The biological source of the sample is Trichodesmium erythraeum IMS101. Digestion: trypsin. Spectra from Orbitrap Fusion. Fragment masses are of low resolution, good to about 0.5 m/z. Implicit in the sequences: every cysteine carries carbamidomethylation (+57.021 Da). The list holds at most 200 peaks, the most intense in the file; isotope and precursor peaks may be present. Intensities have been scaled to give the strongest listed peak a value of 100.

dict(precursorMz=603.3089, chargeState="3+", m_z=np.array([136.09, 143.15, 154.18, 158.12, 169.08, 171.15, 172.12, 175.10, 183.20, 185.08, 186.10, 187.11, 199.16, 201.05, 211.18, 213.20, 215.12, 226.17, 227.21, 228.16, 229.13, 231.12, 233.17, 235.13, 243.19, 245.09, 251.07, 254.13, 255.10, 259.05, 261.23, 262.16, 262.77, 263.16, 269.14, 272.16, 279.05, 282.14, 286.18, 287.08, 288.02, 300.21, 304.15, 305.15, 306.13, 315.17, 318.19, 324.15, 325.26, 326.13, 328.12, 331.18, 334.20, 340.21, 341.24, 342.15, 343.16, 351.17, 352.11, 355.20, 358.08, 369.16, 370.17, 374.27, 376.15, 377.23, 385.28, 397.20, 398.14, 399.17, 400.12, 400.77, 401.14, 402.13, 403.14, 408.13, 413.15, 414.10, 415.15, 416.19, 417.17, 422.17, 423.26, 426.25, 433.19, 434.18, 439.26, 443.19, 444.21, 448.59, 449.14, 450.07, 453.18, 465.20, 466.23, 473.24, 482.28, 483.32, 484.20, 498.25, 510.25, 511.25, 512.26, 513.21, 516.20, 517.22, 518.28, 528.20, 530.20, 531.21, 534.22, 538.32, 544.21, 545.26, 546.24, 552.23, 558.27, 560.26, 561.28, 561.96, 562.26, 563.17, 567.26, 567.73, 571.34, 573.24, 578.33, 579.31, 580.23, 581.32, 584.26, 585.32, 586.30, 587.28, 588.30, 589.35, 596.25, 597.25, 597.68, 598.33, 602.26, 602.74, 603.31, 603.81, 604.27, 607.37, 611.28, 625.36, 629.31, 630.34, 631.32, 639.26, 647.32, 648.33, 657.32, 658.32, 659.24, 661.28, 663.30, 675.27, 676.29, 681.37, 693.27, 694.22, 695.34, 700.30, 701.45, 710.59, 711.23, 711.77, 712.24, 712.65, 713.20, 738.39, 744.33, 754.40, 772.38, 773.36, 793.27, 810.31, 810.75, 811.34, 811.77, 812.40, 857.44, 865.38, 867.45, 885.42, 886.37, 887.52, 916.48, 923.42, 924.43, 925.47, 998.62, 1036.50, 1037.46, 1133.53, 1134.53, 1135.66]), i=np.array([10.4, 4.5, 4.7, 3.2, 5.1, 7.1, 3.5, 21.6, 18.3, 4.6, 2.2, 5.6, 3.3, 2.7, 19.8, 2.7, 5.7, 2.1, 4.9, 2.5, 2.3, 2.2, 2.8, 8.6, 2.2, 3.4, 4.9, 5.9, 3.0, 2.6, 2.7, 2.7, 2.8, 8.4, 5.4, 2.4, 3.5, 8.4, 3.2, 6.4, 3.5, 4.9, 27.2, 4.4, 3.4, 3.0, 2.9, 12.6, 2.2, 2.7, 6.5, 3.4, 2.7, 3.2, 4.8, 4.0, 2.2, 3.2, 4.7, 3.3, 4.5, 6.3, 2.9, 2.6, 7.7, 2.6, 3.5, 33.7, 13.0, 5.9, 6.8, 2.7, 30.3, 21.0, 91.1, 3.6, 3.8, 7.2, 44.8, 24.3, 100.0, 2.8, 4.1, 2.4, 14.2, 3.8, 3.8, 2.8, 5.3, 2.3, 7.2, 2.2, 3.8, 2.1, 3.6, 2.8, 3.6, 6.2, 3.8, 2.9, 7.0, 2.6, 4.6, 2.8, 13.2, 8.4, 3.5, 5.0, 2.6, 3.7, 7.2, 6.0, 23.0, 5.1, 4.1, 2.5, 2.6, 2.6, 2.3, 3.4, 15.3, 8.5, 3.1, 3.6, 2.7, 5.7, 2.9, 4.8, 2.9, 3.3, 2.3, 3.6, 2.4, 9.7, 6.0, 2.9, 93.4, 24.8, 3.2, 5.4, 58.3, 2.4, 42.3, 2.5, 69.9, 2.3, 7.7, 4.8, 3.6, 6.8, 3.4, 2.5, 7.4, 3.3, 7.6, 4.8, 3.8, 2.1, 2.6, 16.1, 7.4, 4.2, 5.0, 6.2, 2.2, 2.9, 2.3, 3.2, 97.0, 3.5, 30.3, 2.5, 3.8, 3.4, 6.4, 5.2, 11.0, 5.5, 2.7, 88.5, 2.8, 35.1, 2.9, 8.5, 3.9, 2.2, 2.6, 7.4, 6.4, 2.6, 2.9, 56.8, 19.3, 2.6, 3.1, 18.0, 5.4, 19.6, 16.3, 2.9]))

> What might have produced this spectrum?
  EGIDFLPLLVDYEER (high, 99%)

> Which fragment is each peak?
Y immonium 136.09, y1 175.10, b2 187.11, b3-H2O 282.14, b3 300.21, y2 304.15, b4-H2O 397.20, b4 415.15, y3 433.19, y3 iso1 434.18, b5-H2O 544.21, b5-H2O iso1 545.26, b5 562.26, y4 596.25, y4 iso1 597.25, b6 675.27, b6 iso1 676.29, y5 711.23, b7 772.38, b7 iso1 773.36, y6 810.31, b8 885.42, y7 923.42, y7 iso1 924.43, b9 998.62, y8 1036.50, y8 iso1 1037.46, y9 1133.53, y9 iso1 1134.53

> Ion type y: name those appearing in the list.
y1, y2, y3, y4, y5, y6, y7, y8 and y9.

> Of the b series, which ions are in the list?
b2, b3, b4, b5, b6, b7, b8 and b9.

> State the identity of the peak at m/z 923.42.
The peak at m/z 923.42 is y7: the last 7 residues (LVDYEER), charge 1+.